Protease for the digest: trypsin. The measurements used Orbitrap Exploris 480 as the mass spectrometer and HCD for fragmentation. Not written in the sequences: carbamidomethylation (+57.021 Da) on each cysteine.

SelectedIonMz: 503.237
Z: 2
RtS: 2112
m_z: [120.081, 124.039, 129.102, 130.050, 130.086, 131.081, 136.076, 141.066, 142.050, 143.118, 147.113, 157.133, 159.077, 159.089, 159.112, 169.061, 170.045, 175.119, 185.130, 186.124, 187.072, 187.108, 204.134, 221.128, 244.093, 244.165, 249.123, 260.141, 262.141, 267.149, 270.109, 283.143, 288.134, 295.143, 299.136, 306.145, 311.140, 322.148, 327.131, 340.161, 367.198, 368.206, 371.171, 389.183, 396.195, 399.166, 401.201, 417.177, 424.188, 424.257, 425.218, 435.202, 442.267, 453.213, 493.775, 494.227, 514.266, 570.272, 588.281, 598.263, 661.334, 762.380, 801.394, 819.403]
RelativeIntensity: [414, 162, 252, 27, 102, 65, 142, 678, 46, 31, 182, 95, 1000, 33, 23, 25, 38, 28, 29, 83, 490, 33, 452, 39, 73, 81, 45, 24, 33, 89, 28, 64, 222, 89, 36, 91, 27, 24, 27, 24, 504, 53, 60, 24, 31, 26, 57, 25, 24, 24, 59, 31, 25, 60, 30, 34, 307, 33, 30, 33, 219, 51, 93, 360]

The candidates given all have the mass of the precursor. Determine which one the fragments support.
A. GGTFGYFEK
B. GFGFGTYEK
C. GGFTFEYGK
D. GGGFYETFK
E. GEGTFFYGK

GEGTFFYGK, choice E. Matched b and y fragment ions: 1 for A, 1 for B, 3 for C, 1 for D and 9 for E.

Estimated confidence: 99%
Fragment matches:
| m/z | ion |
|---|---|
| 120.081 | imm F |
| 129.102 | y1-18 |
| 130.086 | y1-17 |
| 136.076 | imm Y |
| 147.113 | y1 |
| 159.077 | a2 |
| 169.061 | b2-18 |
| 186.124 | y2-18 |
| 187.072 | b2 |
| 187.108 | y2-17 |
| 204.134 | y2 |
| 244.093 | b3 |
| 249.123 | y4-17^2 |
| 267.149 | int. FF-28 |
| 283.143 | int. FY-28 |
| 288.134 | int. GTF-18 |
| 295.143 | int. FF |
| 306.145 | int. GTF |
| 311.140 | int. FY |
| 327.131 | b4-18 |
| 367.198 | y3 |
| 401.201 | y7-18^2 |
| 453.213 | int. GTFF |
| 494.227 | precursor-18^2 |
| 514.266 | y4 |
| 661.334 | y5 |
| 762.380 | y6 |
| 801.394 | y7-18 |
| 819.403 | y7 |